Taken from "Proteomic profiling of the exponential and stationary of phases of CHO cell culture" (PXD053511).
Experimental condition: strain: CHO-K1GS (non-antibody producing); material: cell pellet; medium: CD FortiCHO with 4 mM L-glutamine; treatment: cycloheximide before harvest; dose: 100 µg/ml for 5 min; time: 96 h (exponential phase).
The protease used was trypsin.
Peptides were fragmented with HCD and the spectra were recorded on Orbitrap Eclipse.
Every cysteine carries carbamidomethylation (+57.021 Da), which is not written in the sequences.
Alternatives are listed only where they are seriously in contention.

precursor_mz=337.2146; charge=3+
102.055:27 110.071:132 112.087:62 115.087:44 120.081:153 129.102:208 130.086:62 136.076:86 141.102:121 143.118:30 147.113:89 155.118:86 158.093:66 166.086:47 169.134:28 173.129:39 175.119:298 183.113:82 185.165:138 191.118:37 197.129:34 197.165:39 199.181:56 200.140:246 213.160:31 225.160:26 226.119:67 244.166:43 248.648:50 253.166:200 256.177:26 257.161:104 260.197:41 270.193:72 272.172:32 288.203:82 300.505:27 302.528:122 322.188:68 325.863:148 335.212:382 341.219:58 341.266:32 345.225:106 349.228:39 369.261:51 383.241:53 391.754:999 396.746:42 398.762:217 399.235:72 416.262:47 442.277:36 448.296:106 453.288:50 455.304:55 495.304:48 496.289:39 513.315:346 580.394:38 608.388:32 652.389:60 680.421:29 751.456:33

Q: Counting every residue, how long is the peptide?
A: Residues: 8.

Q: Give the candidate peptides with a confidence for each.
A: NILRPQLR, probability 99%

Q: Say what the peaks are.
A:
y1 175.119
y2 288.203
y3 416.262
y4 513.315
y4++ 257.161
y5++ 335.212
y6++ 391.754
y7++ 448.296
b3 341.219
y1-NH3 158.093
y2-H2O 270.193
y3-NH3 399.235
y4-H2O 495.304
y4-NH3 496.289
y4-NH3++ 248.648
y5-NH3 652.389
y6-NH3++ 383.241
a2 200.140
int(PQ) 226.119
imm. R-NH3 112.087